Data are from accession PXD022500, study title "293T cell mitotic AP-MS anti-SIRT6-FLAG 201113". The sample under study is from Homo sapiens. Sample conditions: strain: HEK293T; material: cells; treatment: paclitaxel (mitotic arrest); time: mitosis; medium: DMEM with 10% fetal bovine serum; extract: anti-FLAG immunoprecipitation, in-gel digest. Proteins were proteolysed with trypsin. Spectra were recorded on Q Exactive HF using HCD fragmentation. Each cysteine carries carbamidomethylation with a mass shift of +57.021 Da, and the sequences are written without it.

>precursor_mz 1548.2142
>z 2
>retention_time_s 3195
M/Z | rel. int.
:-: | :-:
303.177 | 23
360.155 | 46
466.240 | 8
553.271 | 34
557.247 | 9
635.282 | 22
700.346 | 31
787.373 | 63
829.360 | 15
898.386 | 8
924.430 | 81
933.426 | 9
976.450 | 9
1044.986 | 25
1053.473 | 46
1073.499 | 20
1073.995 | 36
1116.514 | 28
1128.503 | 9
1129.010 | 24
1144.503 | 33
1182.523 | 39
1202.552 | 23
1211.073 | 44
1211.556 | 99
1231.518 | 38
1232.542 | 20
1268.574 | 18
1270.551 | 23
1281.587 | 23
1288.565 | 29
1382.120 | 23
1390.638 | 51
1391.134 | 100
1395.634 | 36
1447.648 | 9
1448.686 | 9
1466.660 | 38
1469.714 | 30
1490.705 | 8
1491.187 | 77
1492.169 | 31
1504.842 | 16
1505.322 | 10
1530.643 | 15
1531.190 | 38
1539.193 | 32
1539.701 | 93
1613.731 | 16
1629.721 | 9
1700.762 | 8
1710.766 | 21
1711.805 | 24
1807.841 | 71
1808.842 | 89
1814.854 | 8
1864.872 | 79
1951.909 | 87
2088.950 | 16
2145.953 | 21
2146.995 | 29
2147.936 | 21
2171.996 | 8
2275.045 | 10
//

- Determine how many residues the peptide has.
  The peptide has 28 residues.

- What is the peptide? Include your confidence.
  1. DSLPFDFQGHSGPPFANVEEHSFSYGAR, 90%

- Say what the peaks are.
  * 303.177 = y3+
* 466.240 = y4+
* 553.271 = y5+
* 700.346 = y6+
* 787.373 = y7+
* 924.430 = y8+
* 1053.473 = y9+
* 1182.523 = y10+
* 1281.587 = y11+
* 1395.634 = y12+
* 1466.660 = y13+
* 1613.731 = y14+
* 1710.766 = y15+
* 1807.841 = y16+
* 1864.872 = y17+
* 1951.909 = y18+
* 976.450 = y18++
* 2088.950 = y19+
* 1044.986 = y19++
* 2145.953 = y20+
* 1073.499 = y20++
* 1211.073 = y22++
* 1268.574 = y23++
* 1390.638 = y25++
* 1490.705 = y27++
* 1144.503 = b10+
* 1231.518 = b11+
* 1288.565 = b12+
* 1629.721 = b15+
* 1700.762 = b16+
* 2171.996 = b20+
* 1128.503 = y21-H2O++
* 1129.010 = y21-NH3++
* 1202.552 = y22-NH3++
* 1382.120 = y25-NH3++
* 1270.551 = b12-H2O+
* 1116.514 = a10+
* 1539.193 = prec-H2O++
* 1539.701 = prec-NH3++
* 360.155 = int(PFD)
* 635.282 = int(PFDFQ)
* 1073.995 = y20++ iso1
* 1391.134 = y25++ iso1
* 1808.842 = y16+ iso1

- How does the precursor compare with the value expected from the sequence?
  +9.5 ppm, based on a calculated m/z of 1548.1996.